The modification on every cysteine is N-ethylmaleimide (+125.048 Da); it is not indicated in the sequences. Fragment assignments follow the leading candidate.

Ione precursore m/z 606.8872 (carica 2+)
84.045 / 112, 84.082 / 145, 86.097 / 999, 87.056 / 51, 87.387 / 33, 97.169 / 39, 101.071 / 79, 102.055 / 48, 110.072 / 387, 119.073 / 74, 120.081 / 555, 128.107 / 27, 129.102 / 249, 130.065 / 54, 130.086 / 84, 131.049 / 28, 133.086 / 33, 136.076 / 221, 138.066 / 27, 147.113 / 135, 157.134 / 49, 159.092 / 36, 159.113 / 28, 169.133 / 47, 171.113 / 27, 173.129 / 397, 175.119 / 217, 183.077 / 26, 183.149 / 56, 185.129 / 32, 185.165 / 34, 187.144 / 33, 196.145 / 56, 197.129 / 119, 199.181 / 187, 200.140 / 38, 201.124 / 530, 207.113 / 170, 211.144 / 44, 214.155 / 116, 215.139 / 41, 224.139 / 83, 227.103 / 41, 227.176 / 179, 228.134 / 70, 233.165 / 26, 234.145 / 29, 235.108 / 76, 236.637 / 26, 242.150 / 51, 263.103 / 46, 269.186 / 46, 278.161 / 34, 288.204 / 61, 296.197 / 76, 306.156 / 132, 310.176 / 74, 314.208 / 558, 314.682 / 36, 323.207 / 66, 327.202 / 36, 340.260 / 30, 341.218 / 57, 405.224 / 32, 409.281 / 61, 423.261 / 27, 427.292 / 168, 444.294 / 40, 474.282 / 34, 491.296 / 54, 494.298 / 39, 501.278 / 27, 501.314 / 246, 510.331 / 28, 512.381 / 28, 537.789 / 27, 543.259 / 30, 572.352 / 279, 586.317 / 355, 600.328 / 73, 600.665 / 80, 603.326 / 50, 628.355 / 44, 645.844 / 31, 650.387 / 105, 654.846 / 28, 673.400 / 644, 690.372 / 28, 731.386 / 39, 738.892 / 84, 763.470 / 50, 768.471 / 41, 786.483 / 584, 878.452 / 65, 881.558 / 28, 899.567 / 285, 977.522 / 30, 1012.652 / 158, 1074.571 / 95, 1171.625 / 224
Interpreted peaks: {"175.12": "y1 +R", "288.20": "y2 +I", "444.29": "y4 +GV", "501.31": "y5 +G", "572.35": "y6 +A", "673.40": "y7 +T", "786.48": "y8 +L", "899.57": "y9 +L", "1012.65": "y10 +L", "201.12": "b2 +SI", "314.21": "b3 +L", "427.29": "b4 +L", "768.47": "y8-H2O", "881.56": "y9-H2O", "296.20": "b3-H2O", "409.28": "b4-H2O", "173.13": "a2", "187.14": "int LT-CO", "197.13": "int LT-H2O", "199.18": "int IL-CO", "215.14": "int LT", "227.18": "int IL", "327.20": "int GGVI", "340.26": "int ILL", "86.10": "L/I immonium"}
Candidate peptides:
* SILLLTAGGVIR, 0.99
Modified residues: none
Calculated monoisotopic mass: 1211.7602 Da
Error: -0.3 ppm
Intensity explained: 51%
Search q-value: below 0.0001
Source protein: Protein purity of essence (poe, Q9VLT5)
Residues: 826-837
Taxon: Drosophila melanogaster

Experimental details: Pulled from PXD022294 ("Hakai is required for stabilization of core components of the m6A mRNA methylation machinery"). The biological material was derived from Drosophila melanogaster. Recorded for this sample: strain: S2R+; material: cells; genotype: control knockdown (lacZ dsRNA). Protein digestion was performed with trypsin. Mass spectrometer Q Exactive Plus, fragmentation HCD.